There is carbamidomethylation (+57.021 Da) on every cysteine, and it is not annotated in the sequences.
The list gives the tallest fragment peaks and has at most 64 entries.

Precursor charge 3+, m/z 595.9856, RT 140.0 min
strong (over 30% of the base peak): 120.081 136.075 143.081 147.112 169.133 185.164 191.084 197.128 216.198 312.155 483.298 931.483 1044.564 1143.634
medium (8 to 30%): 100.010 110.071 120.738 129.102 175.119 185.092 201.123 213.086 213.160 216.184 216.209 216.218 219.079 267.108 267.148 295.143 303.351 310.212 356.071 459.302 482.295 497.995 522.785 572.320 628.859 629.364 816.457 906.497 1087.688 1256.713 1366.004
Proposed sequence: SMDPVIVLDEIDKVGR
Certainty: 99%
Molecular formula: C77H132N20O26S
Precursor mass error: +0.4 ppm
Explained intensity: 35%
Cleavages seen: 8 of 15
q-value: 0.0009
Order taken from the database: S1-M2, D3-V5, E10-D12, K13-G15
Assigned peaks:
175.119,y1 +R
459.302,y4 +KVG
816.457,y7 +EID
931.483,y8 +D
1044.564,y9 +L
522.785,y9 2+
1143.634,y10 +V
572.320,y10 2+
1256.713,y11 +I
628.859,y11 2+
219.079,b2 +SM
191.084,a2
310.212,int. PVI
312.155,int. DPV
629.364,y11 2+ 13C

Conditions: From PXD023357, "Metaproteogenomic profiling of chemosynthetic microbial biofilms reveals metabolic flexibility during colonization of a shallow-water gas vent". Conditions of this sample: organism: microbial mat metagenome (Epsilon- and Gammaproteobacteria); material: filamentous microbial biofilm; setting: shallow-water marine gas vent, about 3 m depth; extract: total protein, Laemmli buffer and urea, in-gel trypsin digest; method: label-free nanoLC-MS/MS, C18, Q Exactive HF, data-dependent acquisition. The proteins underwent trypsin digestion.